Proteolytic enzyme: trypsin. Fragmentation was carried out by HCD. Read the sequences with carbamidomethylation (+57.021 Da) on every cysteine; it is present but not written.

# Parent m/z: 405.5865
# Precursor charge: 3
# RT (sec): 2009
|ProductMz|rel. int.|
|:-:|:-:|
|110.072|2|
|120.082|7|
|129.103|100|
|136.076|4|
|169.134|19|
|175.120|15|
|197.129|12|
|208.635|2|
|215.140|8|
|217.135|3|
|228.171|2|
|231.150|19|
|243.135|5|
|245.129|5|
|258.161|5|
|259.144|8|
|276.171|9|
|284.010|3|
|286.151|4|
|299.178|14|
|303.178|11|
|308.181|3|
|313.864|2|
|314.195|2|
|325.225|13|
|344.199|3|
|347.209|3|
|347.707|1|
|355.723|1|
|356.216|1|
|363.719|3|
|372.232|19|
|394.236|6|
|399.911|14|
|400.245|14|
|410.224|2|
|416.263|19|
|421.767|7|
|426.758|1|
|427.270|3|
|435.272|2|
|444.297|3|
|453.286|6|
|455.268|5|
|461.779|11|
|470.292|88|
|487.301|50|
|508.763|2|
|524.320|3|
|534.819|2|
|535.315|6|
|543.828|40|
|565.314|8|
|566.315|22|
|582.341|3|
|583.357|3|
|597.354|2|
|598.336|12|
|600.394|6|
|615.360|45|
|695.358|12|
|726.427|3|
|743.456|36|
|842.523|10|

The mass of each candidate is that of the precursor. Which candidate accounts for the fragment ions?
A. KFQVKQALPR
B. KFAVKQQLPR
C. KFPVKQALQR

Answer: C
Ion types: b and y; matched: 4 for A, 5 for B and 16 for C.

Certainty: 99%
Annotated peaks: 175.120 y1+, 303.178 y2+, 416.263 y3+, 208.635 y3++, 487.301 y4+, 615.360 y5+, 308.181 y5++, 743.456 y6+, 372.232 y6++, 842.523 y7+, 421.767 y7++, 470.292 y8++, 313.864 y8+++, 543.828 y9++, 276.171 b2+, 600.394 b5+, 400.245 b7++, 286.151 y2-NH3+, 598.336 y5-NH3+, 726.427 y6-NH3+, 363.719 y6-NH3++, 461.779 y8-NH3++, 535.315 y9-NH3++, 258.161 b2-H2O+, 259.144 b2-NH3+, 455.268 b4-NH3+, 583.357 b5-NH3+, 355.723 b6-H2O++, 356.216 b6-NH3++, 399.911 prec-NH3+++, 169.134 internal PV-CO, 197.129 internal PV, 217.135 internal FP-CO, 228.171 internal VK, 245.129 internal FP, 325.225 internal PVK, 344.199 internal FPV, 427.270 internal VKQA, 453.286 internal PVKQ, 524.320 internal PVKQA, 120.082 imm. F